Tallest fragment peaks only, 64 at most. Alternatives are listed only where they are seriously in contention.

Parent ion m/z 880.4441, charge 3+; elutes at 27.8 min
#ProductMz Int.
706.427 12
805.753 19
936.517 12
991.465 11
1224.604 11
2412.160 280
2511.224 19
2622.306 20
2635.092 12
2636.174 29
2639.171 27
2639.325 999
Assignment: KVPGYLEEEGANKSSNTETFVAIR [0.90]
PTMs: none | Matched intensity: 93% | Protein match: Glucose-6-phosphate 1-dehydrogenase (zwf, Q8XCJ6) | Species: Escherichia coli | Order not fixed by the main ion series: P3-L6, E7-K13, S14-N16, T17-E18, T19-R24
Fragment assignments: [(706.427, "y(6)"), (936.517, "y(8)"), (991.465, "y(18)^2"), (1224.604, "y(11)"), (2412.160, "y(22)"), (2511.224, "y(23)"), (2639.325, "p")]

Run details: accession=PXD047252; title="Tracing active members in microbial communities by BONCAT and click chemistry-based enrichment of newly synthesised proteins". Organisms in this study: Saccharomyces cerevisiae and Escherichia coli str. K-12 substr. W3110. Conditions of this sample: extract: newly synthesised protein eluate (amino acid-blocked streptavidin beads). Peptides were produced with trypsin as the protease. The measurements were made on Bruker Daltonics timsTOF series.